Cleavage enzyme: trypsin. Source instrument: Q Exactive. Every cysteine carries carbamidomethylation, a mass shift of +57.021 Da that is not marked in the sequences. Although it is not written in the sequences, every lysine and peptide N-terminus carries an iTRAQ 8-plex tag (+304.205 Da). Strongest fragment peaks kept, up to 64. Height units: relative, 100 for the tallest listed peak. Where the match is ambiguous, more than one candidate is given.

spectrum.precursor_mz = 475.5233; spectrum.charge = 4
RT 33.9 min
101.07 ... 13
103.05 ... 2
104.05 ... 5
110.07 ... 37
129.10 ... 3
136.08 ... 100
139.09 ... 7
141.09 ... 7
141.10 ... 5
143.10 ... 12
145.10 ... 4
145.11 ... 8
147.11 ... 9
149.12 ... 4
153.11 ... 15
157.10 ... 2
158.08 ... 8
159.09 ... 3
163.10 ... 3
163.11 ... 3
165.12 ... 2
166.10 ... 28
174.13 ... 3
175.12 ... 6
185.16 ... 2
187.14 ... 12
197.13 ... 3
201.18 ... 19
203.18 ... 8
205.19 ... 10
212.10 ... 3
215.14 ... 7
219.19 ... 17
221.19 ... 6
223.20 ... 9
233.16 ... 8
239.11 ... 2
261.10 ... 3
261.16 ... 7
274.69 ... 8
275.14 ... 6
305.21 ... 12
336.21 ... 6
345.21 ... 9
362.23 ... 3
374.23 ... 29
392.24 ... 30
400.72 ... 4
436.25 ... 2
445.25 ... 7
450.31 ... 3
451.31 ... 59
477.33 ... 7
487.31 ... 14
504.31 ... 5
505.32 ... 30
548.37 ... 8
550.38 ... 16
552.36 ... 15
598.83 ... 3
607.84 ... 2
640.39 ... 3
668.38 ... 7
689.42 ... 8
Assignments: imm(Q) at 101.07; imm(H) at 110.07; imm(Y) at 136.08; internal-TI-CO at 187.14; internal-TI-H2O at 197.13; internal-TI at 215.14; internal-HT at 239.11; intact tag at 305.21; y(3)-H2O++ at 336.21; y(3)++ at 345.21; b(1)+ at 392.24; y(4)-H2O++ at 400.72; y(5)-H2O++ at 436.25; y(5)++ at 445.25; y(1)+ at 451.31; a(2)+ at 477.33; b(2)-H2O+ at 487.31; b(2)+ at 505.32; y(2)+ at 552.36; y(8)-NH3++ at 607.84; a(3)+ at 640.39; b(3)+ at 668.38; y(3)+ at 689.42
Potential peptides:
1. SLYQTIAEHTK (near certain)
Theoretical neutral mass: 1898.0723 Da
Error: -4.3 ppm
Matched intensity: 56%
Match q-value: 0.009
Neutral mass: 1898.064 Da